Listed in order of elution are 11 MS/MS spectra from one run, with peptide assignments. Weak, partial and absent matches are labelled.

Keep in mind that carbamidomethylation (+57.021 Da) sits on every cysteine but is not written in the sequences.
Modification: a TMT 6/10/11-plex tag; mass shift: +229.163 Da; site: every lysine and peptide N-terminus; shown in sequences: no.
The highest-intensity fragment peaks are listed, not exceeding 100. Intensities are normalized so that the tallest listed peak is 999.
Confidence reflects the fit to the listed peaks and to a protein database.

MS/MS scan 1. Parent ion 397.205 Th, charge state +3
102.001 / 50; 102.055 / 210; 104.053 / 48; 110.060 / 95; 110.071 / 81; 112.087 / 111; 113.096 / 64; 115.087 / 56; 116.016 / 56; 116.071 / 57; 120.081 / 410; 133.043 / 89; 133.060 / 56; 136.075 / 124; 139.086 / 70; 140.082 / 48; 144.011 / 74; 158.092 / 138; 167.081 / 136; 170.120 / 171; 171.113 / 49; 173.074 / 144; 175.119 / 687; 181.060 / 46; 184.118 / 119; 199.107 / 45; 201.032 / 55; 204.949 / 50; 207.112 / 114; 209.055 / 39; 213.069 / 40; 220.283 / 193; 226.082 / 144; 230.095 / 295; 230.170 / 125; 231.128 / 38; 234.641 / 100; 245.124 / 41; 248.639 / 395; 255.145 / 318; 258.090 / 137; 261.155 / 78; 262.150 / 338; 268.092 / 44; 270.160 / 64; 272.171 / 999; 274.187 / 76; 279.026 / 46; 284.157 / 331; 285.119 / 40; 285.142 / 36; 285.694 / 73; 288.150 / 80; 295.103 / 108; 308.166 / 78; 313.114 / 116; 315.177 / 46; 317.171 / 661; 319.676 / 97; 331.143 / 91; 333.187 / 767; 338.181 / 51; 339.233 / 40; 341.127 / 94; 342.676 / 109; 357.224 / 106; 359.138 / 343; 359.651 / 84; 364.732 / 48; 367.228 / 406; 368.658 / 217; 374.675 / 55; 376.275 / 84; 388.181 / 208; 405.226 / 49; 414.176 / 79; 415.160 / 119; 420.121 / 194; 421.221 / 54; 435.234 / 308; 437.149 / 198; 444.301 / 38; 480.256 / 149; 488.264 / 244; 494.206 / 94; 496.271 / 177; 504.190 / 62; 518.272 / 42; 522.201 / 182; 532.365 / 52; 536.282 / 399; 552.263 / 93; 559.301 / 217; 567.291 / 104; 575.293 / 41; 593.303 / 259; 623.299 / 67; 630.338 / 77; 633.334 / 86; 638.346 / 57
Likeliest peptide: HEAAMM[Oxidation]VR
Confidence in the match: 0.50
Could also be: HEAAM[Oxidation]MVR 0.45
Precursor neutral mass: 1188.593 Da
Identified fragments for the first candidate: 175.119 -> y1, 274.187 -> y2, 421.221 -> y3, 552.263 -> y4, 623.299 -> y5, 367.228 -> b1, 184.118 -> b1++, 496.271 -> b2, 248.639 -> b2++, 284.157 -> b3++, 638.346 -> b4, 319.676 -> b4++, 158.092 -> y1-NH3, 357.224 -> y3-CH4SO, 488.264 -> y4-CH4SO, 559.301 -> y5-CH4SO, 630.338 -> y6-CH4SO, 339.233 -> a1, 102.055 -> imm(E), 104.053 -> imm(M), 110.071 -> imm(H), 112.087 -> imm(R-NH3), 230.170 -> tag ion

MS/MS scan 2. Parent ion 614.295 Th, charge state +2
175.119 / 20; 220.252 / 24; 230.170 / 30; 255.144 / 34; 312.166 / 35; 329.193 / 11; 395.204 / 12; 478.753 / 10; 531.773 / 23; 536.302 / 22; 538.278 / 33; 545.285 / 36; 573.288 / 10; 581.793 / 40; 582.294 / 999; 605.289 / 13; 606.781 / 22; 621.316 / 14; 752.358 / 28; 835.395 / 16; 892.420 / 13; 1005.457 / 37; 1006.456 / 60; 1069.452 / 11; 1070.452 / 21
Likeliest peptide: GGGYGMM[Oxidation]GPR
Confidence in the match: 0.85
Could also be: another sequence or form 0.15
Elemental formula: C48[13C]4H83N14[15N]O15S2
Explained intensity: 77%
Bond coverage: 4 of 9
Precursor neutral mass: 1226.575 Da
Identified fragments: 175.119 -> y1, 329.193 -> y3, 621.316 -> b5, 752.358 -> b6, 255.144 -> y2-NH3, 312.166 -> y3-NH3, 835.395 -> b7-CH4SO, 892.420 -> b8-CH4SO, 582.294 -> prec-CH4SO++, 605.289 -> prec-H2O++, 230.170 -> tag ion

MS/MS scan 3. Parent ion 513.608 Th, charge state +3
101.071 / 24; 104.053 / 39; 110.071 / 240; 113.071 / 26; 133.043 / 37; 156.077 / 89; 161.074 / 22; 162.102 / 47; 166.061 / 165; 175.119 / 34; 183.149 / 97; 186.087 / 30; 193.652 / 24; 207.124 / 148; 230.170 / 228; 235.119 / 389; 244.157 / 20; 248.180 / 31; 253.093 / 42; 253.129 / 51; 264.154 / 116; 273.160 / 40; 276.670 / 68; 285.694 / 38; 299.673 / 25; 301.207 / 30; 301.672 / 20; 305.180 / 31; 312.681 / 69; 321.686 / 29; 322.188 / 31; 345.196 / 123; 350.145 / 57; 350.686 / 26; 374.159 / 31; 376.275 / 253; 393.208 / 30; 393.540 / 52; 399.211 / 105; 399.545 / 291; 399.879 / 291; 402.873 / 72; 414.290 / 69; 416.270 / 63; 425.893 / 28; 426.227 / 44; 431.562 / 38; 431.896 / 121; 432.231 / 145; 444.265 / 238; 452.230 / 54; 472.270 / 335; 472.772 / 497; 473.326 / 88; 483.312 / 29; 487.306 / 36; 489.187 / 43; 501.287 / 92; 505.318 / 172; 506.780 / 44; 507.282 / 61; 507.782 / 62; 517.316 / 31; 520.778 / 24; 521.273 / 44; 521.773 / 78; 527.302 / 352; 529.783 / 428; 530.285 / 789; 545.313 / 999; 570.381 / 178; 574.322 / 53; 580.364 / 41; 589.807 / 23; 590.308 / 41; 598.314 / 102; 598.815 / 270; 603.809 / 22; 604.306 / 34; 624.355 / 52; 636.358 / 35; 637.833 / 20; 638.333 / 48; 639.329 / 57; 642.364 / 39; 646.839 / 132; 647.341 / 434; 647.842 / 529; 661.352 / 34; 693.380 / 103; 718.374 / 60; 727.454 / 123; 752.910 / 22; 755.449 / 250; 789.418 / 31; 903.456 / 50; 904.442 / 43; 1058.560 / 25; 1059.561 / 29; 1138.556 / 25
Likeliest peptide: AICSGQGMEK
Confidence in the match: 0.90
Could also be: -
Elemental formula: C58[13C]8H113N15[15N]2O20S2
Explained intensity: 11%
Bond coverage: 9 of 9
Precursor neutral mass: 1537.802 Da
Identified fragments: 376.275 -> y1, 505.318 -> y2, 636.358 -> y3, 693.380 -> y4, 301.207 -> b1, 414.290 -> b2, 574.322 -> b3, 661.352 -> b4, 718.374 -> b5, 903.456 -> b7, 487.306 -> y2-H2O, 244.157 -> y2-H2O++, 101.071 -> imm(Q), 104.053 -> imm(M), 133.043 -> imm(C(cam)), 230.170 -> tag ion

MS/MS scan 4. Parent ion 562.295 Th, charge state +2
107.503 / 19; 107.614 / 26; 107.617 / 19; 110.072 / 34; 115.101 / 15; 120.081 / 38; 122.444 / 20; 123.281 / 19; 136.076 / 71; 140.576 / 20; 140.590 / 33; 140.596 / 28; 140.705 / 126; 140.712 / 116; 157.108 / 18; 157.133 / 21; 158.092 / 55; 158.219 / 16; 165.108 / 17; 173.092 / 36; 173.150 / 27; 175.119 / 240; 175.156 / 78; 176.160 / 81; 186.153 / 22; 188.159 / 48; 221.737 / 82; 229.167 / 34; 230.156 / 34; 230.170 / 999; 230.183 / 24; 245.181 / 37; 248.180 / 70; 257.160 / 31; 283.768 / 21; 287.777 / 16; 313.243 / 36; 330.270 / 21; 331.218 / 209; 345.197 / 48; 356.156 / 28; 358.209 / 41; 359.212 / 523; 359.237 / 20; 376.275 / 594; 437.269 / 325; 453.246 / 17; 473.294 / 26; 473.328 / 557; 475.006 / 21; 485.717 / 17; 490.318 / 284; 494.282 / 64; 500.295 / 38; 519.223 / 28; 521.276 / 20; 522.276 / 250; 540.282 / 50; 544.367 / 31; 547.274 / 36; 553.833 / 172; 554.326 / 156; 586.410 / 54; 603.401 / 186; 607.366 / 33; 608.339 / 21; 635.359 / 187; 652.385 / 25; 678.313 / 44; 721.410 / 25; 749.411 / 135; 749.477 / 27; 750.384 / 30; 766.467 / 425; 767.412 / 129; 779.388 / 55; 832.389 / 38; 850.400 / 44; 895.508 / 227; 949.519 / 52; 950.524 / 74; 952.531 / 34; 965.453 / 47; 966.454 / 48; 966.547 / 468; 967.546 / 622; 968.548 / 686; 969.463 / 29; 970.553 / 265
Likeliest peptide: DMAMATVR
Confidence in the match: 0.90
Could also be: -
Elemental formula: C43[13C]4H83N12[15N]O14S2
Explained intensity: 16%
Bond coverage: 5 of 7
Precursor neutral mass: 1122.575 Da
Identified fragments: 175.119 -> y1, 779.388 -> y7, 345.197 -> b1, 547.274 -> b3, 678.313 -> b4, 850.400 -> b6, 157.108 -> y1-H2O, 158.092 -> y1-NH3, 257.160 -> y2-NH3, 358.209 -> y3-NH3, 832.389 -> b6-H2O, 230.170 -> tag ion

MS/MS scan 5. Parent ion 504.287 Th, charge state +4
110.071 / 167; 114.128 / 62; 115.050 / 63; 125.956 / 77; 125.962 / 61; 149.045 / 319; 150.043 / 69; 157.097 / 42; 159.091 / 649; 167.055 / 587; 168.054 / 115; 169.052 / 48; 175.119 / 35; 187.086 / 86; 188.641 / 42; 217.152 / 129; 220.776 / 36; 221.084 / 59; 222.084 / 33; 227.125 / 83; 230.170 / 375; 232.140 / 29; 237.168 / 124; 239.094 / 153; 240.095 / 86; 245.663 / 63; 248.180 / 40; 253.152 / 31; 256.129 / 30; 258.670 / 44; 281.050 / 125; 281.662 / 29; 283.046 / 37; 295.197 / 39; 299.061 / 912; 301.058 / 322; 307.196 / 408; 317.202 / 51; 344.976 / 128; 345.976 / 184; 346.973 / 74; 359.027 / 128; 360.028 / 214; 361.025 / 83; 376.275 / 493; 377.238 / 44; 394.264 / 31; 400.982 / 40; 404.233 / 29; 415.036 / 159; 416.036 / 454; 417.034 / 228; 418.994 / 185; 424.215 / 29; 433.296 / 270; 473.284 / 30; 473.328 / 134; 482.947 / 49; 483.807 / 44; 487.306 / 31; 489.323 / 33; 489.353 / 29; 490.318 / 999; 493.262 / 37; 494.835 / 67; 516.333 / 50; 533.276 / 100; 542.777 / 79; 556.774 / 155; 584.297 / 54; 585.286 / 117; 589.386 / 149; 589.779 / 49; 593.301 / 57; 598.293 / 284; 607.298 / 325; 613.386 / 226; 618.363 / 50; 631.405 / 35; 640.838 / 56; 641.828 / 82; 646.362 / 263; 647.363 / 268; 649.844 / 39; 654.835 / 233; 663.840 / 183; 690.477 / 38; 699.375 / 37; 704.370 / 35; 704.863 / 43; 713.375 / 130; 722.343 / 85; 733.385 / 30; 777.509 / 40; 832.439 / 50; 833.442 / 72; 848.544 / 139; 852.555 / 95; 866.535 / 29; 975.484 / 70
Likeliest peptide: FQGGNNAGHTLVVGGK
Confidence in the match: 0.99
Could also be: -
Elemental formula: C83[13C]8H146N24[15N]2O25
Explained intensity: 31%
Bond coverage: 10 of 15
Precursor neutral mass: 2013.119 Da
Identified fragments: 376.275 -> y1, 188.641 -> y1++, 433.296 -> y2, 217.152 -> y2++, 490.318 -> y3, 245.663 -> y3++, 589.386 -> y4, 295.197 -> y4++, 377.238 -> b1, 733.385 -> b5, 975.484 -> b8, 556.774 -> b9++, 607.298 -> b10++, 663.840 -> b11++, 713.375 -> b12++, 598.293 -> b10-H2O++, 654.835 -> b11-H2O++, 704.370 -> b12-H2O++, 704.863 -> b12-NH3++, 110.071 -> imm(H), 230.170 -> tag ion

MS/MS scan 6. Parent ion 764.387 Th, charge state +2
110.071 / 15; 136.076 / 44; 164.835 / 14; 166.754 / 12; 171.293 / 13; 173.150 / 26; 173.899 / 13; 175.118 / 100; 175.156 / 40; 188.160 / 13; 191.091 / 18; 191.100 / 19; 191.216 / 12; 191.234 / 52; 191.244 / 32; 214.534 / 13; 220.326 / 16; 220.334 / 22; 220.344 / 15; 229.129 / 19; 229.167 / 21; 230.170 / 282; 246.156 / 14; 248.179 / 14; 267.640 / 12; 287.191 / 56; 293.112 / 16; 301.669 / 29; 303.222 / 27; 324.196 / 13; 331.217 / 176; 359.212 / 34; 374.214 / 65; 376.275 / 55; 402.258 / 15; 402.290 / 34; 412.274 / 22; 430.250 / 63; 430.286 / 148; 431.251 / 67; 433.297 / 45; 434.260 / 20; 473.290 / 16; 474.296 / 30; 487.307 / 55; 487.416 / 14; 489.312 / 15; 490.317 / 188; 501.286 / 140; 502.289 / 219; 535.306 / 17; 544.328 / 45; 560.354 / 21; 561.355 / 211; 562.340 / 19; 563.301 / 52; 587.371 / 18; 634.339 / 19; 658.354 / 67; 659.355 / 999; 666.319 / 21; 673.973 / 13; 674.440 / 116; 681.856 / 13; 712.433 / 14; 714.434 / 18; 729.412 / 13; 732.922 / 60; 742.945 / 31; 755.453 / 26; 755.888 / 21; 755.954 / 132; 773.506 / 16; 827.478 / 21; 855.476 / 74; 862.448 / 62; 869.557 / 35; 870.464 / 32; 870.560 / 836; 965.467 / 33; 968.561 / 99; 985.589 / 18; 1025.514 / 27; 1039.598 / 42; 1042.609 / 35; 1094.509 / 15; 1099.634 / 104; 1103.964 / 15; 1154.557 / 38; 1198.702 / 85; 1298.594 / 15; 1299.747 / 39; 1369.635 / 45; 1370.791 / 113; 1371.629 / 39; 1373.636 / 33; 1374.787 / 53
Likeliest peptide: GFEAEVYEQAR
Confidence in the match: 0.90
Could also be: -
Elemental formula: C65[13C]4H103N16[15N]O22
Explained intensity: 14%
Bond coverage: 9 of 10
Precursor neutral mass: 1526.759 Da
Identified fragments: 175.118 -> y1, 246.156 -> y2, 374.214 -> y3, 666.319 -> y5, 965.467 -> y8, 1094.509 -> y9, 287.191 -> b1, 434.260 -> b2, 563.301 -> b3, 634.339 -> b4, 862.448 -> b6, 1025.514 -> b7, 1154.557 -> b8, 229.129 -> y2-NH3, 535.306 -> a3, 136.076 -> imm(Y), 230.170 -> tag ion

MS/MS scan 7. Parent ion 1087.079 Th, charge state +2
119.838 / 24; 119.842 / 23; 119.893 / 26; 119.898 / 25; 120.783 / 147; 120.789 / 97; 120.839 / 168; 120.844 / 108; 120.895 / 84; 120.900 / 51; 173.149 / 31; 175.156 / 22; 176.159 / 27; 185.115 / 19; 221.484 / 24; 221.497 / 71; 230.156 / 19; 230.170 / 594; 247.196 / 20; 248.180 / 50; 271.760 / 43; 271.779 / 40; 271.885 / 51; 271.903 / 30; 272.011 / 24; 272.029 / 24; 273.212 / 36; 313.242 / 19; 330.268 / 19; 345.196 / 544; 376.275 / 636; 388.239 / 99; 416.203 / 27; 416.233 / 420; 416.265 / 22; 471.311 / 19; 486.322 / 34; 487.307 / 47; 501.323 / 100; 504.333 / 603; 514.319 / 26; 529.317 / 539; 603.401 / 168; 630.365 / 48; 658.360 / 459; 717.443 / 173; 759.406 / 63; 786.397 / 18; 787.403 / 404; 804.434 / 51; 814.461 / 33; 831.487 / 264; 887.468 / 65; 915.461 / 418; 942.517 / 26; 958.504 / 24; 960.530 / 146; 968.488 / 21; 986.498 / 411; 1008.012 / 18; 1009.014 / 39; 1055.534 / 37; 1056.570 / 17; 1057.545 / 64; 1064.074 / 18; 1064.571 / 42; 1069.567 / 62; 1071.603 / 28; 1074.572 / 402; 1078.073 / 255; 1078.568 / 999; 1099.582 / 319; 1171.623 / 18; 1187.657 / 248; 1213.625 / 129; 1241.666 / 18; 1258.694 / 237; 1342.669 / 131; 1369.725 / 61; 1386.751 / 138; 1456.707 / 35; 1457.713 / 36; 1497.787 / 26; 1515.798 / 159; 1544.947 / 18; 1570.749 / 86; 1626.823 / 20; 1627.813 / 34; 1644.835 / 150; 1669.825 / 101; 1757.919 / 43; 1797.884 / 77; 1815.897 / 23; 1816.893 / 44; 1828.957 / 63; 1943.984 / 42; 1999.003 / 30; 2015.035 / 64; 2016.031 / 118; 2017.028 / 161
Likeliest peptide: DAIEEQALNENNVQK
Confidence in the match: 0.99
Could also be: -
Elemental formula: C86[13C]8H155N23[15N]2O33
Explained intensity: 82%
Bond coverage: 14 of 14
Precursor neutral mass: 2172.143 Da
Identified fragments: 376.275 -> y1, 504.333 -> y2, 603.401 -> y3, 717.443 -> y4, 831.487 -> y5, 960.530 -> y6, 1074.572 -> y7, 1187.657 -> y8, 1258.694 -> y9, 1386.751 -> y10, 1515.798 -> y11, 1644.835 -> y12, 1757.919 -> y13, 1828.957 -> y14, 345.196 -> b1, 416.233 -> b2, 529.317 -> b3, 658.360 -> b4, 787.403 -> b5, 915.461 -> b6, 986.498 -> b7, 1099.582 -> b8, 1213.625 -> b9, 1342.669 -> b10, 1456.707 -> b11, 1570.749 -> b12, 1669.825 -> b13, 1797.884 -> b14, 486.322 -> y2-H2O, 487.307 -> y2-NH3, 814.461 -> y5-NH3, 942.517 -> y6-H2O, 1056.570 -> y7-H2O, 1057.545 -> y7-NH3, 1241.666 -> y9-NH3, 1369.725 -> y10-NH3, 1497.787 -> y11-H2O, 1626.823 -> y12-H2O, 1627.813 -> y12-NH3, 968.488 -> b7-H2O, 388.239 -> a2, 501.323 -> a3, 630.365 -> a4, 759.406 -> a5, 887.468 -> a6, 958.504 -> a7, 1078.073 -> prec-H2O++, 1078.568 -> prec-NH3++, 230.170 -> tag ion, 1457.713 -> b11 isotope

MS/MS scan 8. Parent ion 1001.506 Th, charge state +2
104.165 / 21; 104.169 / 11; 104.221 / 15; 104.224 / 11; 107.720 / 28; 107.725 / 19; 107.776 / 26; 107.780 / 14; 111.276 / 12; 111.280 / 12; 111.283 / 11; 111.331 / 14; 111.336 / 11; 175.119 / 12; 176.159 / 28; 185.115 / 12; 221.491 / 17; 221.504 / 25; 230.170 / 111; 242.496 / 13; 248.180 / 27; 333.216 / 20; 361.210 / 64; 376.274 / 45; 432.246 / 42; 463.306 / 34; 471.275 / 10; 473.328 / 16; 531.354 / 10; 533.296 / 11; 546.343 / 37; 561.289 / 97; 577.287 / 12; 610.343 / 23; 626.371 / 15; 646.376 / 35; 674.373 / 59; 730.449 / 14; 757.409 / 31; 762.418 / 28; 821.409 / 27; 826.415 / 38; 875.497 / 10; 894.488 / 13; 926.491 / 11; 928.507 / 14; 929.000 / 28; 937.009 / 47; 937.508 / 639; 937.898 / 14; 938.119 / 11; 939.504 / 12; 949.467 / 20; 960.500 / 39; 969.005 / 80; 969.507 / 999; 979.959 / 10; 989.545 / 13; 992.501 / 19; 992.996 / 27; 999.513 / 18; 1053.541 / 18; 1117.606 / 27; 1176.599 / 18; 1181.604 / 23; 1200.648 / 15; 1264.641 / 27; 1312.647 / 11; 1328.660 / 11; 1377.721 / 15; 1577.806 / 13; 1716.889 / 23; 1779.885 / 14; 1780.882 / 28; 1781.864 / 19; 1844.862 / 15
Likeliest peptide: MAEIM[Oxidation]GANISEM[Oxidation]SK
Confidence in the match: 0.99
Could also be: -
Elemental formula: C77[13C]8H146N18[15N]2O28S3
Explained intensity: 57%
Bond coverage: 11 of 13
Precursor neutral mass: 2000.997 Da
Identified fragments: 376.274 -> y1, 463.306 -> y2, 610.343 -> y3, 826.415 -> y5, 939.504 -> y6, 1053.541 -> y7, 1181.604 -> y9, 361.210 -> b1, 432.246 -> b2, 561.289 -> b3, 674.373 -> b4, 821.409 -> b5, 949.467 -> b7, 1176.599 -> b9, 546.343 -> y3-CH4SO, 762.418 -> y5-CH4SO, 875.497 -> y6-CH4SO, 989.545 -> y7-CH4SO, 1117.606 -> y9-CH4SO, 1264.641 -> y10-CH4SO, 1377.721 -> y11-CH4SO, 1577.806 -> y13-CH4SO, 757.409 -> b5-CH4SO, 999.513 -> b8-CH4SO, 333.216 -> a1, 533.296 -> a3, 646.376 -> a4, 969.507 -> prec-CH4SO++, 992.501 -> prec-H2O++, 992.996 -> prec-NH3++, 230.170 -> tag ion

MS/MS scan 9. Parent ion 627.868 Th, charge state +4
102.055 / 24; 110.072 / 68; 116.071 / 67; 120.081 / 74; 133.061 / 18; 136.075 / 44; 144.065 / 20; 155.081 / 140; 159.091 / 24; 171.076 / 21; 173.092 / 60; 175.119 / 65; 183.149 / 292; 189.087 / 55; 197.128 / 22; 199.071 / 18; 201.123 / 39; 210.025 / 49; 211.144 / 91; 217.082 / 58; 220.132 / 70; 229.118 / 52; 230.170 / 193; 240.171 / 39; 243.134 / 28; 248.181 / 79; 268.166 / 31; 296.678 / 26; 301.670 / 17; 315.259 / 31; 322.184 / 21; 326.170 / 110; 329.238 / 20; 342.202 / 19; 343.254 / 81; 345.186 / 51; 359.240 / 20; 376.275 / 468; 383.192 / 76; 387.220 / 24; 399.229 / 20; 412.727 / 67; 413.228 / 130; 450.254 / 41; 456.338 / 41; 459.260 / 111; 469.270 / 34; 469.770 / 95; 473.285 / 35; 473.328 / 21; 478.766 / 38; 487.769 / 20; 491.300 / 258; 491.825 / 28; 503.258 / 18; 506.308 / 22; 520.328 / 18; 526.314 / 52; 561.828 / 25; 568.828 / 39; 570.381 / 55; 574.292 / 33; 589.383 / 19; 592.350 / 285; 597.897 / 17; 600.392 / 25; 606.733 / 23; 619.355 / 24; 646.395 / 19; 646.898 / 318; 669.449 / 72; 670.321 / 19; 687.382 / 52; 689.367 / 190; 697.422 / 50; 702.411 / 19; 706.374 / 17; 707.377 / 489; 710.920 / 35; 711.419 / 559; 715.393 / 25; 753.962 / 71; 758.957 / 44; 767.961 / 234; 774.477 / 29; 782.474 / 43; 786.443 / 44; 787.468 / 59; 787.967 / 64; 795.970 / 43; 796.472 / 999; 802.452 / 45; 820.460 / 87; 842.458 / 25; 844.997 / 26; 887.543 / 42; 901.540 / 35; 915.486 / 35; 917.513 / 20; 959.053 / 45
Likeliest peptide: IINVVGRPVDELGPIDTDK
Confidence in the match: 0.99
Could also be: -
Elemental formula: C106[13C]8H192N26[15N]2O34
Explained intensity: 75%
Bond coverage: 15 of 18
Precursor neutral mass: 2507.443 Da
Identified fragments: 376.275 -> y1, 491.300 -> y2, 592.350 -> y3, 296.678 -> y3++, 707.377 -> y4, 820.460 -> y5, 917.513 -> y6, 459.260 -> y6++, 487.769 -> y7++, 842.458 -> y13++, 343.254 -> b1, 456.338 -> b2, 570.381 -> b3, 669.449 -> b4, 589.383 -> b9++, 646.898 -> b10++, 711.419 -> b11++, 767.961 -> b12++, 796.472 -> b13++, 844.997 -> b14++, 901.540 -> b15++, 959.053 -> b16++, 689.367 -> y4-H2O, 345.186 -> y4-H2O++, 802.452 -> y5-H2O, 450.254 -> y6-H2O++, 478.766 -> y7-H2O++, 702.411 -> b11-H2O++, 758.957 -> b12-H2O++, 787.468 -> b13-H2O++, 315.259 -> a1, 155.081 -> internal-GP, 183.149 -> internal-PI-CO, 189.087 -> internal-DT-CO, 197.128 -> internal-PV, 199.071 -> internal-DT-H2O, 201.123 -> internal-ID-CO, 211.144 -> internal-PI, 217.082 -> internal-DT, 229.118 -> internal-ID, 243.134 -> internal-EL, 268.166 -> internal-LGP, 326.170 -> internal-PID, 383.192 -> internal-GPID, 102.055 -> imm(E), 230.170 -> tag ion, 787.967 -> b13-H2O++ isotope

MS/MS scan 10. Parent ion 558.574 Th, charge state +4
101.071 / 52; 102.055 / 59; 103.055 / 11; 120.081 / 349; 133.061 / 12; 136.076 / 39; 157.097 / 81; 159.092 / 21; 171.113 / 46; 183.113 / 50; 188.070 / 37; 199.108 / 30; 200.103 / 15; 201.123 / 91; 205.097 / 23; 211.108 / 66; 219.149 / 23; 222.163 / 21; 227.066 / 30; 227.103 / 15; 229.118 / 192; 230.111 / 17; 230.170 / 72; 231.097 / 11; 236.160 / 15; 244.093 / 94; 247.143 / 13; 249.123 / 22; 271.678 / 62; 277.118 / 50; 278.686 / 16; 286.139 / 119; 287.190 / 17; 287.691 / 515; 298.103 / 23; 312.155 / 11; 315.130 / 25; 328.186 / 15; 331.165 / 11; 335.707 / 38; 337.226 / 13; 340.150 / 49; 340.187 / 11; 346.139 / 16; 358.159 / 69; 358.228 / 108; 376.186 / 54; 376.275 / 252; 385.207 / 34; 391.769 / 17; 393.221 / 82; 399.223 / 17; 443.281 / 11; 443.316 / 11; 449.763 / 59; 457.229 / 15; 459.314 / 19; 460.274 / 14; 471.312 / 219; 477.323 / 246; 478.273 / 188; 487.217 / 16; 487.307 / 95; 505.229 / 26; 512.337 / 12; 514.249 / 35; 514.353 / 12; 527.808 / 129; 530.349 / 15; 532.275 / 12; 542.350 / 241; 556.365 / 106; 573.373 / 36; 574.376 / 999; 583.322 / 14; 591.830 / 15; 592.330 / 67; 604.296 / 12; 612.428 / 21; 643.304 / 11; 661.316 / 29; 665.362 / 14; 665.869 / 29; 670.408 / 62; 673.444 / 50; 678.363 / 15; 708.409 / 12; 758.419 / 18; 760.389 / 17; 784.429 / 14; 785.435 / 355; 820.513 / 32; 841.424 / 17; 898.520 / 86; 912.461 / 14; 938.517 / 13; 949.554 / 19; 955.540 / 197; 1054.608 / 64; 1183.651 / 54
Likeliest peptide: QLAQDLGVEVEFVPTK
Confidence in the match: 0.99
Could also be: -
Elemental formula: C96[13C]8H169N21[15N]2O30
Explained intensity: 77%
Bond coverage: 15 of 15
Precursor neutral mass: 2230.267 Da
Identified fragments: 376.275 -> y1, 477.323 -> y2, 574.376 -> y3, 287.691 -> y3++, 673.444 -> y4, 337.226 -> y4++, 820.513 -> y5, 949.554 -> y6, 358.228 -> b1, 471.312 -> b2, 542.350 -> b3, 670.408 -> b4, 785.435 -> b5, 898.520 -> b6, 955.540 -> b7, 1054.608 -> b8, 1183.651 -> b9, 459.314 -> y2-H2O, 556.365 -> y3-H2O, 278.686 -> y3-H2O++, 938.517 -> b7-NH3, 443.316 -> a2, 514.353 -> a3, 157.097 -> internal-GV, 171.113 -> internal-LG, 199.108 -> internal-PT, 200.103 -> internal-AQ, 201.123 -> internal-DL-CO, 219.149 -> internal-FV-CO, 229.118 -> internal-DL, 244.093 -> internal-QD, 247.143 -> internal-FV, 249.123 -> internal-EF-CO, 277.118 -> internal-EF, 286.139 -> internal-DLG, 315.130 -> internal-AQD, 328.186 -> internal-VEV, 340.150 -> internal-EVE-H2O, 358.159 -> internal-EVE, 376.186 -> internal-VEF, 385.207 -> internal-DLGV, 399.223 -> internal-LGVE, 457.229 -> internal-VEVE, 505.229 -> internal-EVEF, 101.071 -> imm(Q), 102.055 -> imm(E), 120.081 -> imm(F), 230.170 -> tag ion

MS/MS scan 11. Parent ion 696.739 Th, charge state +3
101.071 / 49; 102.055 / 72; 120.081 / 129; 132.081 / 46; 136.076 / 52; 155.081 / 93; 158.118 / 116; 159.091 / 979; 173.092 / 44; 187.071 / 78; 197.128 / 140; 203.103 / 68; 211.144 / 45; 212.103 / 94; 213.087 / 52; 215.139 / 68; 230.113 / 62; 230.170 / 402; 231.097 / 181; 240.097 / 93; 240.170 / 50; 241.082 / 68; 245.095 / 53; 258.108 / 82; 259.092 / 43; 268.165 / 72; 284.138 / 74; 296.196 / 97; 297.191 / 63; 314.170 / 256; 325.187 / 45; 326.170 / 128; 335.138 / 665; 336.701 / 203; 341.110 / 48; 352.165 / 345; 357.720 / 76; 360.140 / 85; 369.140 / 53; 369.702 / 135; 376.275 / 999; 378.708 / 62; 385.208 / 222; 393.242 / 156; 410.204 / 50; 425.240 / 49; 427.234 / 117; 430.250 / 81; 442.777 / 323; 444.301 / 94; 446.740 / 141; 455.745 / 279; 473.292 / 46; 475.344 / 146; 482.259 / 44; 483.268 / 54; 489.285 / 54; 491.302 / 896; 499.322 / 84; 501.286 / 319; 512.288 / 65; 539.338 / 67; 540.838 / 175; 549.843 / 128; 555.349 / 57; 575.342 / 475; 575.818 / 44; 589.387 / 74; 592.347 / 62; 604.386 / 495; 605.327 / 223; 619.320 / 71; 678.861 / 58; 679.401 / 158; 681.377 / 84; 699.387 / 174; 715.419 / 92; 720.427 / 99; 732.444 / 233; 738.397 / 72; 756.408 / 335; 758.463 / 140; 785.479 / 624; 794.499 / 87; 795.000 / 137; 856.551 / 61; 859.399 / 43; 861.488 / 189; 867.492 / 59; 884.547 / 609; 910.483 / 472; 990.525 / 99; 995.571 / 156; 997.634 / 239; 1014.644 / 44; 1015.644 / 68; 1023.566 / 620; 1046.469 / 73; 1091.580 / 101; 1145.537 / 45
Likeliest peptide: TLMPLVITEEQLDK
Confidence in the match: 0.99
Could also be: -
Elemental formula: C88[13C]8H164N18[15N]2O28S
Explained intensity: 35%
Bond coverage: 11 of 13
Precursor neutral mass: 2087.195 Da
Identified fragments: 376.275 -> y1, 491.302 -> y2, 604.386 -> y3, 732.444 -> y4, 861.488 -> y5, 990.525 -> y6, 1091.580 -> y7, 444.301 -> b2, 575.342 -> b3, 785.479 -> b5, 884.547 -> b6, 997.634 -> b7, 473.292 -> y2-H2O, 715.419 -> y4-NH3, 357.720 -> y4-H2O++, 856.551 -> a6, 360.140 -> internal-TEE, 101.071 -> imm(Q), 102.055 -> imm(E), 230.170 -> tag ion

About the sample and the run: The sample was obtained from Oceanidesulfovibrio marinus. A sulfate-reducing bacterium isolated from deep-sea cold seep sediment was grown in sulfate-reducing medium with different added sulfur sources (sulfate, thiosulfate, sulfite, sulfide) or incubated in situ at a cold seep versus the laboratory, and its proteome was compared by TMT-labelled quantitative proteomics. The runs are high-pH reverse-phase fractions of a pooled TMT-labelled peptide mixture. The enzyme used for digestion was trypsin. Acquisition: HCD on Q Exactive Plus.